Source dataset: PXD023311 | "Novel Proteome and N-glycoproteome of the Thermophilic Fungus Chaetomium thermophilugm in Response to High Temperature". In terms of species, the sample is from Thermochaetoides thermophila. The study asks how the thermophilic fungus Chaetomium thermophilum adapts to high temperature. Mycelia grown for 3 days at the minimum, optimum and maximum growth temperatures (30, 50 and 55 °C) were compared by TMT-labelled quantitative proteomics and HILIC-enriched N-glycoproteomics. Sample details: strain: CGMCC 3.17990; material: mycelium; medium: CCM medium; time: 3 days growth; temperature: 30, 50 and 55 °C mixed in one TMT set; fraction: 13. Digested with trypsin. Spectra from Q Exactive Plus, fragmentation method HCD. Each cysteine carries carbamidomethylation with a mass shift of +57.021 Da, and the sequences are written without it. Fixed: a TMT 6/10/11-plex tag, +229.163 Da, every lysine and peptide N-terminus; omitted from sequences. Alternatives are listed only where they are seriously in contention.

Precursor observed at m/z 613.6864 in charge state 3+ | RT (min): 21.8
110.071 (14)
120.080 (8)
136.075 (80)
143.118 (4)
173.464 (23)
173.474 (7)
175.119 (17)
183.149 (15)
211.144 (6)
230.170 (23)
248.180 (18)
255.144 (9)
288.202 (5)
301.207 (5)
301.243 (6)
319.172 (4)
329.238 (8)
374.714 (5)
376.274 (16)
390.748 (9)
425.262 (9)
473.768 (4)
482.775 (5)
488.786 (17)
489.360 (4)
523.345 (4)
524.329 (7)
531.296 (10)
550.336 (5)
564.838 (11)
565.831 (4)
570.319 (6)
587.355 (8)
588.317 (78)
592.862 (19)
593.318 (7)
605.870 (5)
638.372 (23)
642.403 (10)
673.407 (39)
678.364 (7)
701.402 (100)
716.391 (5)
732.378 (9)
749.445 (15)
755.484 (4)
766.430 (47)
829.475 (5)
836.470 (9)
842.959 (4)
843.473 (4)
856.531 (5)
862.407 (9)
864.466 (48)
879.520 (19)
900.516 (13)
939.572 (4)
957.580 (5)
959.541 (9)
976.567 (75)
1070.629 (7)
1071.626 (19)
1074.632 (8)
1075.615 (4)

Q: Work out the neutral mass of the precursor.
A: By the relation M = (m/z − 1.00728) × 3, M is 1838.037 Da.

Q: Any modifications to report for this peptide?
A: No, none.

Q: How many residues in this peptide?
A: It contains 14 residues.

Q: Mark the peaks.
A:
Y immonium: 136.075
y(8): 976.567
y(6): 766.430
whole tag: 230.170
y(5): 638.372
y(7): 879.520
y(1): 175.119
y(8)++: 488.786
H immonium: 110.071
y(8)-NH3: 959.541
y(3): 425.262
y(4): 524.329
y(9)++: 570.319
b(1): 301.207
y(2): 288.202

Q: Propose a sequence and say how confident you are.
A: ATQGIYPLQNVHIR
Confidence: 0.99